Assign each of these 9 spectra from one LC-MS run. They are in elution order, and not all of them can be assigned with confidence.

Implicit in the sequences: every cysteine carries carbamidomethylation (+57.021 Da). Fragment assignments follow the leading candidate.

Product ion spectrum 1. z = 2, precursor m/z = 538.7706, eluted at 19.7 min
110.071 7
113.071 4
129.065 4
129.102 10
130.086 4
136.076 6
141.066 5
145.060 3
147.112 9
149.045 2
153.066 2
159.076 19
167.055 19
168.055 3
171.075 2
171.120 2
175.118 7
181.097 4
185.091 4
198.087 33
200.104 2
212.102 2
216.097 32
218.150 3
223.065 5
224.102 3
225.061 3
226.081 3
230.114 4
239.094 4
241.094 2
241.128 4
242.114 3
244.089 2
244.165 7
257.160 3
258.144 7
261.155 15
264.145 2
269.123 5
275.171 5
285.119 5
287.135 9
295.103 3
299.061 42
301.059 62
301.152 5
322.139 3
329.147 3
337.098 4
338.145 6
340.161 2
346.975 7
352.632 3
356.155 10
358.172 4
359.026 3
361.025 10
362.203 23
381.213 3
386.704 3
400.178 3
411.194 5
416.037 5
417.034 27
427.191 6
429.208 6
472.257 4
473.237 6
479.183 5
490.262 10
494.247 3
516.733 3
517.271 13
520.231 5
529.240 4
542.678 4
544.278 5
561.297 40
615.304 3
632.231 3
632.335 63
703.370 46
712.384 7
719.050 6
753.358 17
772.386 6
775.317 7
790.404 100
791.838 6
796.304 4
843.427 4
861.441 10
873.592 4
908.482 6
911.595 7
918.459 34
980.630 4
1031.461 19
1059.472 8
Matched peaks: no ion series assigned
Proposed sequence: no reliable match
Precursor neutral mass: 1075.527 Da

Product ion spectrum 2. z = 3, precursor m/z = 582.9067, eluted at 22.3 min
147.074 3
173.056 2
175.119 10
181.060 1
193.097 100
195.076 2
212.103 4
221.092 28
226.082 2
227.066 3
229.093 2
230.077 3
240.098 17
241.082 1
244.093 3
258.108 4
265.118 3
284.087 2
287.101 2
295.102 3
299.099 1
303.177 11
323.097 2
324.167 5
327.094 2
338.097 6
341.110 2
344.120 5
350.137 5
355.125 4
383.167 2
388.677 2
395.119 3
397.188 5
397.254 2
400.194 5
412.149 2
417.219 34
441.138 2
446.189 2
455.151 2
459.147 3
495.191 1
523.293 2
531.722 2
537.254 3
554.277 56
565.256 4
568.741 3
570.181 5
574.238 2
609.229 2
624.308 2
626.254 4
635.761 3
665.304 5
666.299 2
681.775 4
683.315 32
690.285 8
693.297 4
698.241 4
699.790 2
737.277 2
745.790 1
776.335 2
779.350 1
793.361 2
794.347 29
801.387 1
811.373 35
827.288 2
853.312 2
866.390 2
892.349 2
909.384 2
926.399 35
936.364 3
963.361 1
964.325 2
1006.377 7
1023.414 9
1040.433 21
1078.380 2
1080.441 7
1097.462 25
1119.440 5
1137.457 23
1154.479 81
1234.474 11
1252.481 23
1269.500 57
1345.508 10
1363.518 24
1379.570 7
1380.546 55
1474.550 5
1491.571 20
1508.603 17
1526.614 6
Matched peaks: no ion series assigned
Proposed sequence: unknown
Precursor neutral mass: 1745.698 Da

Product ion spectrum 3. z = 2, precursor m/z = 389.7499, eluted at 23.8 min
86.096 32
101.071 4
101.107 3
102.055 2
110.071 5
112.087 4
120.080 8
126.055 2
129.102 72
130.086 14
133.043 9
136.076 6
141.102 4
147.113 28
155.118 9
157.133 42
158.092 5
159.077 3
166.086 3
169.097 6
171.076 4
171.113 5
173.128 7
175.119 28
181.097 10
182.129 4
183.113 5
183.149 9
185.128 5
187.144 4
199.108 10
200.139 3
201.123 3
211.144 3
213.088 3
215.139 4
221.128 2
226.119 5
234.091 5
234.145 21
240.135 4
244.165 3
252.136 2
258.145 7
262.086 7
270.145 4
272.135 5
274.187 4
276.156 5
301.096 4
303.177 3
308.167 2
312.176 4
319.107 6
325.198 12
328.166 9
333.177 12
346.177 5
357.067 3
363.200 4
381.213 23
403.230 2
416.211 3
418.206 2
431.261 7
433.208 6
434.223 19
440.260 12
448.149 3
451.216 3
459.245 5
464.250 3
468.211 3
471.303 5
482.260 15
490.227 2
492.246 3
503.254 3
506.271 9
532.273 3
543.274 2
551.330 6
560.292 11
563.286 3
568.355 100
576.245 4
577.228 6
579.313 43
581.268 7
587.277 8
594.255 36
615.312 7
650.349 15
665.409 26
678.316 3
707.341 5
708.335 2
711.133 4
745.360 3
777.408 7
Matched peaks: [(147.113, "y1 +K"), (244.165, "y2 +P"), (471.303, "y4 +AR"), (568.355, "y5 +P"), (665.409, "y6 +P"), (211.144, "b2 +LP"), (129.102, "y1-H2O"), (130.086, "y1-NH3"), (551.330, "y5-NH3"), (183.149, "a2"), (325.198, "internal PAR"), (86.096, "imm(L/I)"), (101.107, "imm(K)"), (112.087, "imm(R-NH3)")]
Proposed sequence: LPPARPK
Conf.: 75%
Other possibilities: nothing close
Precursor neutral mass: 777.485 Da

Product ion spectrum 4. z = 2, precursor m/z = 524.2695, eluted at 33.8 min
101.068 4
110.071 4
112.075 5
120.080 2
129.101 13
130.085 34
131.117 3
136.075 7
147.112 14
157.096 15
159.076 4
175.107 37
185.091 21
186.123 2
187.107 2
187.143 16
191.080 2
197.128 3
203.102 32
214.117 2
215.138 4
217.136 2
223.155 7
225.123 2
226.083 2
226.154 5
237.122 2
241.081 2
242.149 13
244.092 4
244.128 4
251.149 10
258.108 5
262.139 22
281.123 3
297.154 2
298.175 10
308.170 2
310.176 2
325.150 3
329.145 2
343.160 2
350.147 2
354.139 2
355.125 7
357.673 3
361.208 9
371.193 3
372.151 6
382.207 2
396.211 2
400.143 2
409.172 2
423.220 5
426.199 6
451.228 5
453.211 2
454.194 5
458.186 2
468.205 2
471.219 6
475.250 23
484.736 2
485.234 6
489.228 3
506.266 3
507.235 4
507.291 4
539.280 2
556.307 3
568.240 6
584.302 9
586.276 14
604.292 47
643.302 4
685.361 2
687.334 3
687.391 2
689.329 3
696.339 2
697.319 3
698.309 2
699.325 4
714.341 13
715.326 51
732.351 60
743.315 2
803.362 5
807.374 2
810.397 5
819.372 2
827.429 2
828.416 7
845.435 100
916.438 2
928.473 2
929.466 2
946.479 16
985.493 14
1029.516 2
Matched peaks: [(147.112, "y1 +K"), (845.435, "y8"), (423.220, "y8²⁺"), (946.479, "y9 +T"), (203.102, "b2 +TT"), (715.326, "b7"), (129.101, "y1-H2O"), (130.085, "y1-NH3"), (827.429, "y8-H2O"), (828.416, "y8-NH3"), (928.473, "y9-H2O"), (185.091, "b2-H2O"), (697.319, "b7-H2O"), (175.107, "a2"), (298.175, "internal TPV")]
Proposed sequence: TTPVDSNSVK
Conf.: 40%
Other possibilities: nothing close
Precursor neutral mass: 1046.524 Da

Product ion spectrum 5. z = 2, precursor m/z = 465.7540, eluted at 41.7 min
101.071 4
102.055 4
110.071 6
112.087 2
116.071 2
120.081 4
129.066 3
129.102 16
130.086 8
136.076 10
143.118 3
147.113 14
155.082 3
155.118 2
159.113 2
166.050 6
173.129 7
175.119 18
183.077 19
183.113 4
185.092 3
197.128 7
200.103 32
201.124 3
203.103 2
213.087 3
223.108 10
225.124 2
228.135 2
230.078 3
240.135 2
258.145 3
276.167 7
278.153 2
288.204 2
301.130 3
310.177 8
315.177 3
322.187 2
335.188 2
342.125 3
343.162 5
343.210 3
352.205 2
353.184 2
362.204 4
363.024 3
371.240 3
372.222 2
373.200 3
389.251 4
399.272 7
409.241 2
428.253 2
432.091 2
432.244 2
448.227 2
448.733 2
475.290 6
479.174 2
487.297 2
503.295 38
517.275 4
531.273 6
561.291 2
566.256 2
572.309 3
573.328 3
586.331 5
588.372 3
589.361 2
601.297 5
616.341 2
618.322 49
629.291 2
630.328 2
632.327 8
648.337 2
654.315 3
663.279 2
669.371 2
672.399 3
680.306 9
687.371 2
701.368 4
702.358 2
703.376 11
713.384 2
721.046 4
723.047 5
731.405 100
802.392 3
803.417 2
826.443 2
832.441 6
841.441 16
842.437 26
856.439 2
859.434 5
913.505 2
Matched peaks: [(175.119, "y1 +R"), (288.204, "y2 +L"), (503.295, "y4 +QS"), (703.376, "y6 +AE"), (228.135, "b2 +IN"), (101.071, "imm(Q)"), (102.055, "imm(E)"), (112.087, "imm(R-NH3)")]
Proposed sequence: INAEQSLR
Conf.: 40%
Other possibilities: nothing close
Precursor neutral mass: 929.493 Da

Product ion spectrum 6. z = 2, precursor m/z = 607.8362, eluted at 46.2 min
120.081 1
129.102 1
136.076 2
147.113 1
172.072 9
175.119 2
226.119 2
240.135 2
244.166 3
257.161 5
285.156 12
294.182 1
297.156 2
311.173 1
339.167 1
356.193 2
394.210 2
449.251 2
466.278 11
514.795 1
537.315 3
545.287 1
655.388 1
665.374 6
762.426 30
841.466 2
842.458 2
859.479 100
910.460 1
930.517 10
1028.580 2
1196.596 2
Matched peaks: no ion series assigned
Proposed sequence: none found
Precursor neutral mass: 1213.658 Da

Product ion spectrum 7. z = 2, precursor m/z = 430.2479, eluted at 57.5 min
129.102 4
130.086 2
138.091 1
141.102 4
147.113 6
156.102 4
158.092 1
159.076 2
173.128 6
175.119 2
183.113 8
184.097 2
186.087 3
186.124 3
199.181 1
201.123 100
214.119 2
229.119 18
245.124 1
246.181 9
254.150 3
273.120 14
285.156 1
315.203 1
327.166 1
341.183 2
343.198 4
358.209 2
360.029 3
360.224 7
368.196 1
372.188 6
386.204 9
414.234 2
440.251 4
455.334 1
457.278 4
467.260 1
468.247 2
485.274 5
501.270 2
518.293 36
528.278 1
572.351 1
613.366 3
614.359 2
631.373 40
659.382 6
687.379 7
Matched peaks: [(147.113, "y1 +K"), (246.181, "y2 +V"), (360.224, "y3 +N"), (518.293, "y5 +SA"), (631.373, "y6 +L"), (229.119, "b2 +DL"), (129.102, "y1-H2O"), (130.086, "y1-NH3"), (343.198, "y3-NH3"), (414.234, "y4-NH3"), (501.270, "y5-NH3"), (613.366, "y6-H2O"), (201.123, "a2"), (158.092, "internal AN-CO"), (159.076, "internal SA"), (186.087, "internal AN"), (186.124, "internal NV-CO"), (214.119, "internal NV"), (273.120, "internal SAN"), (285.156, "internal ANV"), (372.188, "internal SANV"), (386.204, "internal LSAN")]
Proposed sequence: DLLSANVK
Conf.: 80%
Other possibilities: nothing close
Precursor neutral mass: 858.481 Da

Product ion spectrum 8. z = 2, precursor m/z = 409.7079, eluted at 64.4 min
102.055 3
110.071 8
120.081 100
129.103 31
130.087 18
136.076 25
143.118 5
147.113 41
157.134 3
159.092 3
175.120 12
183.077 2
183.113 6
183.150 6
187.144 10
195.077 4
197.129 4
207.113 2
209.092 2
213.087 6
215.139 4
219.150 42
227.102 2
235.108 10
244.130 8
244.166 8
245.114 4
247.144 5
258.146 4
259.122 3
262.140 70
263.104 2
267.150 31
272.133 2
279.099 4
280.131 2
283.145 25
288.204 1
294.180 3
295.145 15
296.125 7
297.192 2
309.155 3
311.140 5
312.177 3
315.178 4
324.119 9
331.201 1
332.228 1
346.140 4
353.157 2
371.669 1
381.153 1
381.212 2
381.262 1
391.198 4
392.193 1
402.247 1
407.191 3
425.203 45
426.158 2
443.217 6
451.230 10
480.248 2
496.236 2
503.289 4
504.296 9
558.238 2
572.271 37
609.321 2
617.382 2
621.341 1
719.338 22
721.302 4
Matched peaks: [(147.113, "y1 +K"), (244.166, "y2 +P"), (391.198, "y3 +M[+15.9949]"), (244.130, "b2 +KD"), (129.103, "y1-H2O"), (130.087, "y1-NH3"), (227.102, "b2-NH3")]
Proposed sequence: KDPSM[+15.9949]PK
Conf.: 25%
Other possibilities: nothing close
Precursor neutral mass: 817.401 Da

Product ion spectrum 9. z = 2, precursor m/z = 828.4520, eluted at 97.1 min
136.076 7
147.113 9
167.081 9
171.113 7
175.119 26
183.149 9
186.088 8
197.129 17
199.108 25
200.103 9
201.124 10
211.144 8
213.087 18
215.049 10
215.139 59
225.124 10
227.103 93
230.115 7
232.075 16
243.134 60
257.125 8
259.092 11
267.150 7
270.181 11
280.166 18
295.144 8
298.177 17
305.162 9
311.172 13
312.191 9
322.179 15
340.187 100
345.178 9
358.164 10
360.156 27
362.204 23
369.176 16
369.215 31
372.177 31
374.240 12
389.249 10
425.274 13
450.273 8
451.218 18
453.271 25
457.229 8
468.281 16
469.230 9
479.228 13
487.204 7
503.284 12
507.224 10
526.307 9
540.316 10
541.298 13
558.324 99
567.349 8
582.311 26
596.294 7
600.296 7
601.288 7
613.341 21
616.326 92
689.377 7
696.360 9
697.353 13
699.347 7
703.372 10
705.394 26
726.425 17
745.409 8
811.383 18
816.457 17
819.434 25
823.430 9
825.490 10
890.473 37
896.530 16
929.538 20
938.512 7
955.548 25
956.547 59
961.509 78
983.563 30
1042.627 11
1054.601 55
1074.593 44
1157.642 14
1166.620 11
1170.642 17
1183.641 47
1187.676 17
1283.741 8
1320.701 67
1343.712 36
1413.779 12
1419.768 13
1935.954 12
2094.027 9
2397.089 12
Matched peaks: [(147.113, "y1 +K"), (362.204, "y3 +NT"), (558.324, "y5 +PV"), (705.394, "y6 +F"), (819.434, "y7 +N"), (890.473, "y8 +A"), (961.509, "y9 +A"), (1074.593, "y10 +I"), (1187.676, "y11 +L"), (1413.779, "y13 +PE"), (243.134, "b2 +EL"), (340.187, "b3 +P"), (469.230, "b4 +E"), (582.311, "b5 +L"), (345.178, "y3-NH3"), (540.316, "y5-H2O"), (541.298, "y5-NH3"), (1170.642, "y11-NH3"), (225.124, "b2-H2O"), (322.179, "b3-H2O"), (451.218, "b4-H2O"), (215.139, "a2"), (312.191, "a3"), (257.125, "internal AAN"), (311.172, "internal PVN"), (453.271, "internal LPEL")]
Proposed sequence: ELPELIAANFPVNTK
Conf.: 99%
Other possibilities: nothing close
Modifications: none; Calculated monoisotopic mass: 1654.8930 Da; Precursor error: -2.2 ppm; Backbone bonds with an ion: 11 of 14; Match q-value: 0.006; Precursor neutral mass: 1654.889 Da; Order not fixed by the main ion series: E1-L2, P11-V12, N13-T14
Further peaks fit a co-eluting peptide: ACPSIAVVLSGCGVNDGTEVHEASAVLSHITR [z=4] - y1 175.119, b2 232.075, y3 389.249, y4 526.307, y5 613.341, b7 699.347, y6 726.425, y7 825.490, y8 896.530, y9 983.563, y10 1054.601, y11 1183.641, y12 1320.701, y13 1419.768, y18 1935.954

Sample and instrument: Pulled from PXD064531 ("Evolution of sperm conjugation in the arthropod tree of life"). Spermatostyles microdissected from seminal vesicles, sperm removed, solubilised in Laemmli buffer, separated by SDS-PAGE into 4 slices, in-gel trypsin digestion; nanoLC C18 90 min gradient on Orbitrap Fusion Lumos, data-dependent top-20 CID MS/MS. Experimental condition: organism: Cuerna striata; material: spermatostyles (pooled from several males); extract: SDS-PAGE gel slice, in-gel tryptic digest; fraction: gel slice 4. The digesting enzyme was trypsin. Instrument | Orbitrap Fusion Lumos.